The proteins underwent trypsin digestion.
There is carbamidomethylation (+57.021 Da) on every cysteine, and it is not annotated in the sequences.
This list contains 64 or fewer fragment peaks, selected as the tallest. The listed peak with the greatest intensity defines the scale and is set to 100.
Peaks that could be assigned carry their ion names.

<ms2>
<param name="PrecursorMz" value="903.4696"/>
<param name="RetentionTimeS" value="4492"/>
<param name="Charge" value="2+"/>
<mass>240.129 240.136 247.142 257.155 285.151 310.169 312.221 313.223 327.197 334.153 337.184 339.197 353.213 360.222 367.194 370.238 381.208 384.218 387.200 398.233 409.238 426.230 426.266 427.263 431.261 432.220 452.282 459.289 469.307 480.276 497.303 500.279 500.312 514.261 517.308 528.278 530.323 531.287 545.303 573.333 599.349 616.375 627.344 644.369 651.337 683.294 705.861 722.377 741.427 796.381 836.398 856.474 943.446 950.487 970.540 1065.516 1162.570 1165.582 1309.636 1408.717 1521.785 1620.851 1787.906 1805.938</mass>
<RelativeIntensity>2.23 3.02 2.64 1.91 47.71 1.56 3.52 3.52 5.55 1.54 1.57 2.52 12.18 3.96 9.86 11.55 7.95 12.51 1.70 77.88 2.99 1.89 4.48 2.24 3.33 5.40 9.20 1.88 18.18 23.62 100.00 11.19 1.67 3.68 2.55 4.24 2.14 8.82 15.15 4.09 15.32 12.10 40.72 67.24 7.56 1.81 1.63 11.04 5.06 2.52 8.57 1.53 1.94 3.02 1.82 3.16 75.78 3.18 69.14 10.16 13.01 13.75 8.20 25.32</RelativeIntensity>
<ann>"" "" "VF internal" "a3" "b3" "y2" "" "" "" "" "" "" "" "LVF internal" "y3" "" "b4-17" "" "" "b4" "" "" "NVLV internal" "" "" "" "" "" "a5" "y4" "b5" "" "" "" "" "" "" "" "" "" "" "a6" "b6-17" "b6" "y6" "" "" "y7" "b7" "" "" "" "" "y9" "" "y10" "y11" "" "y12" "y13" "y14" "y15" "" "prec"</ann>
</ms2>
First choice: ANVLVFPDLDAGNIGYK [secure, 99%]
Modified residues: none | Chemical formula: C83H128N20O25 | Calculated mass: 1804.9359 Da | Bonds covered: 12 of 16 | Order not shown by the fragments: A1-N2, L9-D10, G12-N13, Y16-K17